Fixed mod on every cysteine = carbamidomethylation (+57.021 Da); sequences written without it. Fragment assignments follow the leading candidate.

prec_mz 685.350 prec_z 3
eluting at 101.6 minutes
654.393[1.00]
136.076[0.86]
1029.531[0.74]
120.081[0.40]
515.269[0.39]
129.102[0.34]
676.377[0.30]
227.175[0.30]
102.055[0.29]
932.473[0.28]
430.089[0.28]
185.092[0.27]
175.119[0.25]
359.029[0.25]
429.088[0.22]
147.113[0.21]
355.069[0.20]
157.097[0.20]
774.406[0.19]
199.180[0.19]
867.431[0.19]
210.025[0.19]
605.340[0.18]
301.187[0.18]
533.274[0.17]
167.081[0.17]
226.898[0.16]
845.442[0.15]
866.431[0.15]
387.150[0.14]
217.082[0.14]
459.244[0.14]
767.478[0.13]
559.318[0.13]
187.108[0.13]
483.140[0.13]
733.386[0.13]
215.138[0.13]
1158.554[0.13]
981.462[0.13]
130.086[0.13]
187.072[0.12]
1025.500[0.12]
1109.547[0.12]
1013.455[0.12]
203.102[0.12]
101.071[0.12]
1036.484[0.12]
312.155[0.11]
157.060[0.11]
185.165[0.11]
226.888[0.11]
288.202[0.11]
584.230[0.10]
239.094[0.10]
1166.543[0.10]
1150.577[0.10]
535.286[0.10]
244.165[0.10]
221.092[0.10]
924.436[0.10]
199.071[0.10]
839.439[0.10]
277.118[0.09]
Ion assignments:
  101.071 imm. Q
  102.055 imm. E
  136.076 imm. Y
  175.119 y1
  288.202 y2
  515.269 y10^2
  559.318 y5
  605.340 b6
  676.377 b7
  774.406 y7
  839.439 b8
  845.442 y8
  932.473 y9
  1025.500 b10
  1029.531 y10
First choice: HTVGPIAYGEPSASQAAELR
Probability: 99%
Modified residues: none | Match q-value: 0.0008 | Protein match: ADP-ribose glycohydrolase MACROD1 (MACROD1, Q9BQ69) | Location: 225-244 | Protein's organism: Homo sapiens | Peptide ends: one end was not made by the enzyme

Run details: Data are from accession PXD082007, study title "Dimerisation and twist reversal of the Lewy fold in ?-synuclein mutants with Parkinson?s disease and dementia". Source organism: Homo sapiens. Experimental condition: material: brain; extract: sarkosyl-insoluble fraction; clinical group: Parkinson's disease; method: label-free LC-MS/MS, Q Exactive Plus. Digest: trypsin. Method used for fragmentation: HCD.